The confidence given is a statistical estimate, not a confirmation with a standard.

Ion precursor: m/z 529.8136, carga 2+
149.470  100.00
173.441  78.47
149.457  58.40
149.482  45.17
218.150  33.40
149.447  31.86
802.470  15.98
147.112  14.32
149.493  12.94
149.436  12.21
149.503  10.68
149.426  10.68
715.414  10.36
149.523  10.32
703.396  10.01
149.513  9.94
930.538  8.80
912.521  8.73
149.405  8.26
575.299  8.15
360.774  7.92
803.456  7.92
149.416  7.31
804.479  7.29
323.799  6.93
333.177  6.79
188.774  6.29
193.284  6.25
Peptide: KQVKIEDAK
Probability correct: 0.99
Chemical formula: C46H83N13O15; Error: -0.5 ppm; Source protein: Electron transfer flavoprotein subunit alpha (etfA3, Q18AQ5); Protein positions: 202-210; Protein's organism: Clostridioides difficile; Stretches of unproven order: I5-E6
Ions assigned:
y2	218.150
y7	802.470
y1	147.112
y6	703.396
y8	930.538
b8	912.521
y5	575.299
y3	333.177

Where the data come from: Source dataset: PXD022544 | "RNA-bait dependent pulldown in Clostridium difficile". Biological source: Clostridioides difficile 630. Experimental condition: strain: 630; material: cell lysate; extract: RNA-bait pull-down eluate (streptavidin beads). Proteolytic enzyme: trypsin. Tandem mass spectra were obtained on Orbitrap Fusion by means of HCD fragmentation.